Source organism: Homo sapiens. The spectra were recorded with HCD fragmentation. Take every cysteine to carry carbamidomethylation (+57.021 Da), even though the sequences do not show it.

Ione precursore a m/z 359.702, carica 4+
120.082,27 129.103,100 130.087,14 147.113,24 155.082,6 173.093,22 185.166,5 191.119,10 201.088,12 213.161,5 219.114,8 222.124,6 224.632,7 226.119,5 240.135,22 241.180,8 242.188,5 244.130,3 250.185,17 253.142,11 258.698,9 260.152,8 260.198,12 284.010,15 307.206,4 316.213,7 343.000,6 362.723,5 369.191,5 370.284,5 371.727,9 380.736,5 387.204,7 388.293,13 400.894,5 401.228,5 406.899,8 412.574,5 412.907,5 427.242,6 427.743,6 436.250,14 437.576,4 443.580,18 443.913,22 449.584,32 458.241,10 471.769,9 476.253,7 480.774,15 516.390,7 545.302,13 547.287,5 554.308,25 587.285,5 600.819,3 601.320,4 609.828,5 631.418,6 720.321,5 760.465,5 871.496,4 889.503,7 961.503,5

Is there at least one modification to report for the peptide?
None.

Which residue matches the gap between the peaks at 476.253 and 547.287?
The gap is 71.034, which matches alanine (A), residue mass 71.037.

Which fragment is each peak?
y1-H2O 129.103, imm. F 120.082, y9(2+) 554.308, y1 147.113, a2 173.093, y4-NH3(2+) 250.185, y8(2+) 480.774, y7-H2O(2+) 436.250, y1-NH3 130.087, y9-H2O(2+) 545.302, y3 388.293, y2 260.198, b2 201.088, int FA-CO 191.119, b4-H2O 458.241, y8-H2O(2+) 471.769, y4(2+) 258.698, y6-H2O(2+) 371.727, int FA 219.114, b4 476.253, y4 516.390, y5(2+) 316.213, y7 889.503, y5 631.418, y3-H2O 370.284, y6 760.465, y2-H2O 242.188, y6(2+) 380.736, b5 547.287, y10(3+) M+1 412.907, y10(3+) 412.574, y5-H2O(2+) 307.206, y7-H2O 871.496, int DK 244.130

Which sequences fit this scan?
AEKFAEEDKKLK
Estimated probability: 99%
Lower-ranked matches: none in contention

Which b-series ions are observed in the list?
b2, b4 and b5.